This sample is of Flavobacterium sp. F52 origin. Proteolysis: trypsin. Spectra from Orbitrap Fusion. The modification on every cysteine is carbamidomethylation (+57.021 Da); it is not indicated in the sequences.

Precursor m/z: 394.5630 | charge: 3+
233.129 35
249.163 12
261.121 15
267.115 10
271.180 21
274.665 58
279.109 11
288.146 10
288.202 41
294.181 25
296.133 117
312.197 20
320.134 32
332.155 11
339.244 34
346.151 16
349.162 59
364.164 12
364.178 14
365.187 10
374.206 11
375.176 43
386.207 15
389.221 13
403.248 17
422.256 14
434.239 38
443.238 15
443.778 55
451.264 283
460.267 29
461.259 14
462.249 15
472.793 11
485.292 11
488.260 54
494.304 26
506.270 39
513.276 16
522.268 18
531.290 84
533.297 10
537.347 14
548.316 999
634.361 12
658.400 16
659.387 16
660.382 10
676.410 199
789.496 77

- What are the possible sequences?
  GHTPIKPYLR 99%

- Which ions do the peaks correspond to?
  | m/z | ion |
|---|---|
| 233.129 | int. PY-CO |
| 261.121 | int. PY |
| 271.180 | y2-NH3 |
| 274.665 | y4²⁺ |
| 288.202 | y2 |
| 296.133 | b3 |
| 374.206 | int. PYL |
| 375.176 | b4-H2O |
| 434.239 | y3-NH3 |
| 443.778 | y7²⁺ |
| 451.264 | y3 |
| 485.292 | y8-H2O²⁺ |
| 488.260 | b5-H2O |
| 494.304 | y8²⁺ |
| 506.270 | b5 |
| 531.290 | y4-NH3 |
| 548.316 | y4 |
| 634.361 | b6 |
| 659.387 | y5-NH3 |
| 676.410 | y5 |
| 789.496 | y6 |

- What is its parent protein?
  Alkyl hydroperoxide reductase subunit AhpC (Peroxiredoxin) (SAMN02927916_3043, A0ABY0LVU8, Flavobacterium anhuiense), residues 196 to 205 (not unique: other genes encoding it, 2).

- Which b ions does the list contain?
  b3, b5 and b6.

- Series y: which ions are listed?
  y2, y3, y4, y5, y6, y7 and y8.